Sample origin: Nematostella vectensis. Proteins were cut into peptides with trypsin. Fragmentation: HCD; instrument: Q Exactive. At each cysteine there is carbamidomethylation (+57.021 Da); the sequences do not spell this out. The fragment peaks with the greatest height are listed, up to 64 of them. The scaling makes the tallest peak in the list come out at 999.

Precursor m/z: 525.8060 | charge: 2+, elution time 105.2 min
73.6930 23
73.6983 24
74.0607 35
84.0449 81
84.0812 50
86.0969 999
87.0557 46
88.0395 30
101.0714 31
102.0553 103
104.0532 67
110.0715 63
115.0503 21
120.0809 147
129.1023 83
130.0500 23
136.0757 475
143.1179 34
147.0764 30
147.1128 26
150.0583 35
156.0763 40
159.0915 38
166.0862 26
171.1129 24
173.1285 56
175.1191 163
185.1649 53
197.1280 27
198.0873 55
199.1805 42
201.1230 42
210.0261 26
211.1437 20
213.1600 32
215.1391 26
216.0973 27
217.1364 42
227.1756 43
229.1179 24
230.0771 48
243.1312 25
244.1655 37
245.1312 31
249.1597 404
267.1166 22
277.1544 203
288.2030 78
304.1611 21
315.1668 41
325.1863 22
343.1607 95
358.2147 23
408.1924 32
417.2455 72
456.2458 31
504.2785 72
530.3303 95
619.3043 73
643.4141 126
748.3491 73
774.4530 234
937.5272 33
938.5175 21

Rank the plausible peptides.
LYMLLLER (very high, 99%)

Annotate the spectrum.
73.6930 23 unknown
73.6983 24 unknown
74.0607 35 unknown
84.0449 81 Imm-E-H2O
84.0812 50 unknown
86.0969 999 Imm-L/I
87.0557 46 unknown
88.0395 30 unknown
101.0714 31 unknown
102.0553 103 Imm-E
104.0532 67 Imm-M
110.0715 63 unknown
115.0503 21 unknown
120.0809 147 unknown
129.1023 83 unknown
130.0500 23 unknown
136.0757 475 Imm-Y
143.1179 34 unknown
147.0764 30 unknown
147.1128 26 unknown
150.0583 35 unknown
156.0763 40 unknown
159.0915 38 unknown
166.0862 26 unknown
171.1129 24 unknown
173.1285 56 unknown
175.1191 163 y1
185.1649 53 unknown
197.1280 27 unknown
198.0873 55 unknown
199.1805 42 internal LL-CO
201.1230 42 unknown
210.0261 26 unknown
211.1437 20 unknown
213.1600 32 unknown
215.1391 26 unknown
216.0973 27 unknown
217.1364 42 internal ML-CO
227.1756 43 internal LL
229.1179 24 unknown
230.0771 48 unknown
243.1312 25 unknown
244.1655 37 unknown
245.1312 31 internal ML
249.1597 404 a2
267.1166 22 unknown
277.1544 203 b2
288.2030 78 unknown
304.1611 21 y2
315.1668 41 unknown
325.1863 22 unknown
343.1607 95 unknown
358.2147 23 internal MLL
408.1924 32 b3
417.2455 72 y3
456.2458 31 unknown
504.2785 72 unknown
530.3303 95 y4
619.3043 73 unknown
643.4141 126 y5
748.3491 73 unknown
774.4530 234 y6
937.5272 33 unknown
938.5175 21 unknown